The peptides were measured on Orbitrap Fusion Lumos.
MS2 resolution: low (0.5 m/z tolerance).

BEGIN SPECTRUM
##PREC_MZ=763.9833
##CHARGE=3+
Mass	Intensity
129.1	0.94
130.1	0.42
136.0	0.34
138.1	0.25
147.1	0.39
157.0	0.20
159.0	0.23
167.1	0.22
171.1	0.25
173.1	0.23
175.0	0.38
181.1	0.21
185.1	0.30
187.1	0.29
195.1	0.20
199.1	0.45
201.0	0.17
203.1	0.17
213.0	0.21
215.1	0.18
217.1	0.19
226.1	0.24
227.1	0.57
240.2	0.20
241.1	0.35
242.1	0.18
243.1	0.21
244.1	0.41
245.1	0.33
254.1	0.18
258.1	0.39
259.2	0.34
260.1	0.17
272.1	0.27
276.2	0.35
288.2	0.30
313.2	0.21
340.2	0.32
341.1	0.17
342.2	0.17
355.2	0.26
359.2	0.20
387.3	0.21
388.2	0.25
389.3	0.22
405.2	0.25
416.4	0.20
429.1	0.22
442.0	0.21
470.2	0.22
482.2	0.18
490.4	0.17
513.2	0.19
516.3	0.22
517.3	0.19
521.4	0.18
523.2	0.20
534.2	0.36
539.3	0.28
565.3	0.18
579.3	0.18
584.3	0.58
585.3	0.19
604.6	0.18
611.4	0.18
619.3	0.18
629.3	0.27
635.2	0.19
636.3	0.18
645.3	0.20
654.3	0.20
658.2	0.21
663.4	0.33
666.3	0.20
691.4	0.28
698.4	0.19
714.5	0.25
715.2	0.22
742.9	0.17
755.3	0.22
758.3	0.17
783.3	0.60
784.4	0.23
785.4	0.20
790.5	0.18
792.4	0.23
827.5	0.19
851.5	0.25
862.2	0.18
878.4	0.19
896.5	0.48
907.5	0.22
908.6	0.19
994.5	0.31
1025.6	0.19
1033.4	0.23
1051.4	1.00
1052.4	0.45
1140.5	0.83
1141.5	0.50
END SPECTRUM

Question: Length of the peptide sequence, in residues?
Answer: Residue count: 20.

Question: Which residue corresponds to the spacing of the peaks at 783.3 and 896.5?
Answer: The interval measures 113.2 and matches leucine or isoleucine (L/I), residue mass 113.1.

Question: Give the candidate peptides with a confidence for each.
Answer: (-h2o)-ESDDKPEIEDVGSDEEEEEK
Chance of being right: 99%

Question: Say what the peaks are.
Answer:
- 1051.4: y9+
- 129.1: y1-H2O+
- 1140.5: b10+
- 783.3: b7+
- 1141.5: b10+ isotope
- 896.5: b8+
- 199.1: b2+
- 1052.4: y9+ isotope
- 147.1: y1+
- 534.2: y4+
- 276.2: y2+
- 663.4: y5+
- 994.5: y8+
- 405.2: y3+
- 388.2: y3-NH3+
- 171.1: a2+
- 784.4: b7+ isotope
- 792.4: y6+
- 1033.4: y9-H2O+
- 907.5: y7+
- 516.3: y4-H2O+
- 755.3: a7+
- 429.1: b4+
- 181.1: b2-H2O+
- 654.3: b6+
- 513.2: b9++
- 878.4: b8-H2O+
- 203.1: y3++
- 758.3: parent-H2O+++

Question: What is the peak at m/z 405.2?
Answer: Peak m/z 405.2 -> y3+: the last 3 residues (EEK), charge 1+.

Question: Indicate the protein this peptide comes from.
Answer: Heat shock protein HSP 90-alpha (Hsp90aa1, P07901), residues 251 to 270.